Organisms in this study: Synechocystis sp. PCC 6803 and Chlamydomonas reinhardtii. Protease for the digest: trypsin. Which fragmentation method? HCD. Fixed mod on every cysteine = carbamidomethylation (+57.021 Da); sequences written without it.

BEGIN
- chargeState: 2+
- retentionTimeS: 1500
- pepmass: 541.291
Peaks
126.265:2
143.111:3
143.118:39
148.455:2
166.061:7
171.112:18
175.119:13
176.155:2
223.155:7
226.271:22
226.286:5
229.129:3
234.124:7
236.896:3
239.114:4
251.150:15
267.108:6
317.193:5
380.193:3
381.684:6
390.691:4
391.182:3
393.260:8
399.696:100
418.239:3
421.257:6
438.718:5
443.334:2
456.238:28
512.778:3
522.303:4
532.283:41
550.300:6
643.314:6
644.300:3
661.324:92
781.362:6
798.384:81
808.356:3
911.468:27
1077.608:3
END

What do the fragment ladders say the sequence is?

The 2+ precursor ion, m/z 541.291, has neutral mass 1080.567 Da.

y ions, from the C-terminus, starting at water plus a proton (19.018):
y1 175.119: +156.101 = R
y3 317.193: +142.074 = a gap consistent with A + A
y4 418.239: +101.046 = T
y5 532.283: +114.044 = N
y6 661.324: +129.041 = E
y7 798.384: +137.060 = H
y8 911.468: +113.084 = L/I
The gap from the last y ion to the whole peptide (MH+) is 170.11, which corresponds to a mass that would fit A + V, or G + L/I

b series, reading in from the N-terminus, initial value a proton (1.007):
b2 171.112: +170.105 = a mass that would fit A + V, or G + L/I
b4 421.257: +250.145 = a mass that would fit H + L/I
b5 550.300: +129.043 = E

These singly charged ions give only part of the sequence: <gap 170.105>LHENT<gap 142.074>R. Leu and Ile weigh the same, so both are written L.

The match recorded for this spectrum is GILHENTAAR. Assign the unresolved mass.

170.105 Da is GI, whose residues add up to 170.106.
142.074 Da is AA, whose residues add up to 142.074.
Calculated mass 1080.568 Da; observed 1080.567 Da.

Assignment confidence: 99%
Peak labels: y1 (175.12), y3 (317.19), y4 (418.24), y5 (532.28), y6 (661.32), y7 (798.38), y7²⁺ (399.70), y8 (911.47), y8²⁺ (456.24), y9²⁺ (512.78), b2 (171.11), b4 (421.26), b5 (550.30), y2-NH3 (229.13), y6-H2O (643.31), y6-NH3 (644.30), y7-NH3 (781.36), y7-H2O²⁺ (390.69), y7-NH3²⁺ (391.18), a2 (143.12), a4 (393.26), a5 (522.30), internal LH-CO (223.16), internal HE-CO (239.11), internal LH (251.15), internal HE (267.11), internal LHE (380.19)